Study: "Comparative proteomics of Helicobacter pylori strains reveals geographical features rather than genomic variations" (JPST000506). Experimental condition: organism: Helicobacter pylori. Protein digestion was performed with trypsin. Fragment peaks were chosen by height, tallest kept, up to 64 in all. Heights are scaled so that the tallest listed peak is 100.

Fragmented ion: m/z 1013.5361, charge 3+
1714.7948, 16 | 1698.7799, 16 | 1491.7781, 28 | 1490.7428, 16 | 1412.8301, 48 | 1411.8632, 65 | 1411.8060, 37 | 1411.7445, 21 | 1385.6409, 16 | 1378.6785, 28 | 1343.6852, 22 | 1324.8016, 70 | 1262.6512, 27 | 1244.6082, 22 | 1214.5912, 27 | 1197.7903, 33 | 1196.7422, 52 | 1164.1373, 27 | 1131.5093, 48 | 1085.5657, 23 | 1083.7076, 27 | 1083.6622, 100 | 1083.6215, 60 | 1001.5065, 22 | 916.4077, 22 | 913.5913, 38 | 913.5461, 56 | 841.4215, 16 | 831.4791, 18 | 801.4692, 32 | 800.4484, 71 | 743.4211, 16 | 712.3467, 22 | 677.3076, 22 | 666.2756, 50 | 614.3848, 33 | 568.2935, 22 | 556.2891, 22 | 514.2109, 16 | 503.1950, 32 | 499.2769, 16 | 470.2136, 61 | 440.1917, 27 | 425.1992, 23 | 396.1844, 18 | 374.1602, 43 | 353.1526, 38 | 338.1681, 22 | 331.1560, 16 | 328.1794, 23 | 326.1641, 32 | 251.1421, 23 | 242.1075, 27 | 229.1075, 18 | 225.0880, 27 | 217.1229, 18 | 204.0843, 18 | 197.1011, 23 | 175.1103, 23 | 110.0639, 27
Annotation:
- 666.2756: internal PFEEY
- 800.4484: y7
- 831.4791: y15++
- 913.5461: y8
- 1083.6622: y10
- 1164.1373: y20++
- 1196.7422: y11
- 1214.5912: b10
- 1324.8016: y12
- 1411.8060: y13
- 1490.7428: b12
- 1714.7948: b14
Match: (cam)-SPLDNKPFEEYLHSQIAVIGENILVR (prob. 0.30); else other (prob. 0.70)